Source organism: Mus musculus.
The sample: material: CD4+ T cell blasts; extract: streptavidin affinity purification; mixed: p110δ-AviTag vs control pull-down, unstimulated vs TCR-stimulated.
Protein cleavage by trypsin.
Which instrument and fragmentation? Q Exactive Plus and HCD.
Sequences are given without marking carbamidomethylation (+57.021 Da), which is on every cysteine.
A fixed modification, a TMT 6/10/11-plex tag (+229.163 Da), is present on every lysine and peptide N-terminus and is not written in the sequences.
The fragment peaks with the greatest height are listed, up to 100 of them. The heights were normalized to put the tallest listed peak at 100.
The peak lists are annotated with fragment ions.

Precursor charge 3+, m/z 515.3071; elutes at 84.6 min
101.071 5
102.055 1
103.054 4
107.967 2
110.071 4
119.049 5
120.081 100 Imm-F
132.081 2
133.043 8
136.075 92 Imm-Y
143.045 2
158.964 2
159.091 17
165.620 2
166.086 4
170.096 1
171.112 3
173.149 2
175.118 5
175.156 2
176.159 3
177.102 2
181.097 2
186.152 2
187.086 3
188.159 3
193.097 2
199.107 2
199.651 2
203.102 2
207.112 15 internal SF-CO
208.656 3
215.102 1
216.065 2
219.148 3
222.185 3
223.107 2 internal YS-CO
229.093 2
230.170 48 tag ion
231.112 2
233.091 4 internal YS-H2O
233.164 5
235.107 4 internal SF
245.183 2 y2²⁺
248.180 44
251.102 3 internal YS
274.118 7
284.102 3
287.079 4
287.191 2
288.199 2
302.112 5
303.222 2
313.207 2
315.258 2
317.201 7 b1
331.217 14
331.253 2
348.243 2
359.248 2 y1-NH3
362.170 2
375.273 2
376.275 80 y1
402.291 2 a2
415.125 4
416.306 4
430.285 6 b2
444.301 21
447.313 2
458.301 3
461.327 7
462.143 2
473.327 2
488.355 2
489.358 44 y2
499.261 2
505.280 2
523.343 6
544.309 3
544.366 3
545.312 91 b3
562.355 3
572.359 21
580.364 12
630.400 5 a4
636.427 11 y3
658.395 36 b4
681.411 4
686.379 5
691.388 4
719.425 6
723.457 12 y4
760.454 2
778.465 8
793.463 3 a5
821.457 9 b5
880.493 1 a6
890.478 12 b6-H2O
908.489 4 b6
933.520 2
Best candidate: SLDIYSFIK - secure
PTMs: only the fixed ones | Monoisotopic mass: 1542.9063 Da | Explained intensity: 64% | Bonds covered: 8 of 8 | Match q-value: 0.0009 | Neutral mass: 1542.899 Da